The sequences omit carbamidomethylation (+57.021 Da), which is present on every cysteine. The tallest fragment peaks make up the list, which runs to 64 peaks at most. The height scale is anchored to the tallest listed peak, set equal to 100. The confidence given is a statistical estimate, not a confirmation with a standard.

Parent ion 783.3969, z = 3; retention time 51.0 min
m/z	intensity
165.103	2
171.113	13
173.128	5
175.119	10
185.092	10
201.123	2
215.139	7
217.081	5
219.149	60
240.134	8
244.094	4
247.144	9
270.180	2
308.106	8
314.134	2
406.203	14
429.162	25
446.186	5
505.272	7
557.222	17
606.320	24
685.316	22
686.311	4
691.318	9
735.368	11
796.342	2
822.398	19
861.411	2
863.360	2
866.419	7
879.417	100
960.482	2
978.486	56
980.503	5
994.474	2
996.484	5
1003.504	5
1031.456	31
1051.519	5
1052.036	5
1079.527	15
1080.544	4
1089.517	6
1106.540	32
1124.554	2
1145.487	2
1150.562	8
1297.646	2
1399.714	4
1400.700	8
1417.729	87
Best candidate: FVPSEDQKPTIQVGSETVSGSR
Confidence: 99%
Chemical formula: C100H162N28O37; Calculated monoisotopic mass: 2347.1656 Da; Share of listed intensity explained: 79%; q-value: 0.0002; Measured neutral mass: 2347.169 Da
Ions assigned:
173.128 → int. TV-CO
175.119 → y1
185.092 → int. PS
201.123 → int. TV
215.139 → int. TI
217.081 → int. SE
219.149 → a2
244.094 → int. DQ
247.144 → b2
314.134 → int. PSE
406.203 → y4
429.162 → int. PSED
505.272 → y5
557.222 → int. PSEDQ
606.320 → y6
685.316 → int. PSEDQK
735.368 → y7
822.398 → y8
861.411 → y9-H2O
879.417 → y9
960.482 → y10-H2O
978.486 → y10
994.474 → y19-NH3 2+
1051.519 → y20 2+
1089.517 → y11-NH3
1106.540 → y11
1399.714 → y14-H2O
1400.700 → y14-NH3
1417.729 → y14

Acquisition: Material from Arabidopsis thaliana was analysed. Sample conditions: strain: Col-0; material: roots; treatment: naphthyl acetic acid; dose: 5 µM; time: 3 days after treatment (17 days growth); medium: 0.3x Murashige and Skoog, 1% sucrose, liquid; extract: anti-GFP co-immunoprecipitation of crosslinked microsomes. The sample was digested using trypsin. Acquisition was done on Q Exactive.